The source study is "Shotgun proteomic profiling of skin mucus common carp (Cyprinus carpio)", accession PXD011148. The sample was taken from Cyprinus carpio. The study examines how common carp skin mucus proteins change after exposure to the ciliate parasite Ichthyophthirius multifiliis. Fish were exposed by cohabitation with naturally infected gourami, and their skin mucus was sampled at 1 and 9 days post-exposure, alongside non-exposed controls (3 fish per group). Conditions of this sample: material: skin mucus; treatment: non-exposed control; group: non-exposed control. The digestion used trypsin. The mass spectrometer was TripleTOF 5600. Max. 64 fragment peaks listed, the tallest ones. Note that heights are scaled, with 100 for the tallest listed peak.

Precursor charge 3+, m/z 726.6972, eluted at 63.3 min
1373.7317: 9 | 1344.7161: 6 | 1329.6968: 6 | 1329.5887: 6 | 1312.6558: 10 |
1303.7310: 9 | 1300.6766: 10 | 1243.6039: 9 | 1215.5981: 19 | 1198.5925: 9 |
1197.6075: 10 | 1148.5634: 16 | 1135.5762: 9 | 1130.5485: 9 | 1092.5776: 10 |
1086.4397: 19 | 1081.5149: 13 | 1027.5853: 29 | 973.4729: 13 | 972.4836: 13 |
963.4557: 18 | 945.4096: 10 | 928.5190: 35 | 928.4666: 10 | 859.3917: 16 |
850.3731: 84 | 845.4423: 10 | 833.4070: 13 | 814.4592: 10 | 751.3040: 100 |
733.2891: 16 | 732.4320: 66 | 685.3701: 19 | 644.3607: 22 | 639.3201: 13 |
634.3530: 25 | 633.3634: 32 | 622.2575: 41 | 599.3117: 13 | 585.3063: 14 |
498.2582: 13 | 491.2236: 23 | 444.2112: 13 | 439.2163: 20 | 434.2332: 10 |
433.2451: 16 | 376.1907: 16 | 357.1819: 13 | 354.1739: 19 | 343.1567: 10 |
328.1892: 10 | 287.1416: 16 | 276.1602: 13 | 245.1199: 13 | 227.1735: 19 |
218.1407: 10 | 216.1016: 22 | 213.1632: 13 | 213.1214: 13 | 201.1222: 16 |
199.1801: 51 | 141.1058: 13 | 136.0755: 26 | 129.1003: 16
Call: DLQSQIKDTSVIVEMDNSR
Assignment confidence: very strong
Formula: C89H152N26O35S
Calculated mass: 2177.0634 Da
Precursor error: +2.9 ppm
Residues the ladder does not order: D1-Q3, Q5-D8, T9-V11, N17-R19
Peak annotations:
1373.7317: 9 = ? | 1344.7161: 6 = ? | 1329.6968: 6 = ? | 1329.5887: 6 = ? | 1312.6558: 10 = ? |
1303.7310: 9 = ? | 1300.6766: 10 = ? | 1243.6039: 9 = ? | 1215.5981: 19 = b11 | 1198.5925: 9 = b11-NH3 |
1197.6075: 10 = b11-H2O | 1148.5634: 16 = ? | 1135.5762: 9 = ? | 1130.5485: 9 = ? | 1092.5776: 10 = ? |
1086.4397: 19 = ? | 1081.5149: 13 = ? | 1027.5853: 29 = ? | 973.4729: 13 = ? | 972.4836: 13 = ? |
963.4557: 18 = y8 | 945.4096: 10 = ? | 928.5190: 35 = ? | 928.4666: 10 = b8 | 859.3917: 16 = ? |
850.3731: 84 = y7 | 845.4423: 10 = ? | 833.4070: 13 = ? | 814.4592: 10 = ? | 751.3040: 100 = y6 |
733.2891: 16 = y6-H2O | 732.4320: 66 = ? | 685.3701: 19 = ? | 644.3607: 22 = ? | 639.3201: 13 = ? |
634.3530: 25 = ? | 633.3634: 32 = ? | 622.2575: 41 = y5 | 599.3117: 13 = b11-H2O++ | 585.3063: 14 = ? |
498.2582: 13 = ? | 491.2236: 23 = y4 | 444.2112: 13 = b4 | 439.2163: 20 = ? | 434.2332: 10 = ? |
433.2451: 16 = ? | 376.1907: 16 = y3 | 357.1819: 13 = b3 | 354.1739: 19 = ? | 343.1567: 10 = ? |
328.1892: 10 = ? | 287.1416: 16 = ? | 276.1602: 13 = ? | 245.1199: 13 = y2-NH3 | 227.1735: 19 = ? |
218.1407: 10 = ? | 216.1016: 22 = ? | 213.1632: 13 = ? | 213.1214: 13 = ? | 201.1222: 16 = a2 |
199.1801: 51 = ? | 141.1058: 13 = ? | 136.0755: 26 = ? | 129.1003: 16 = ?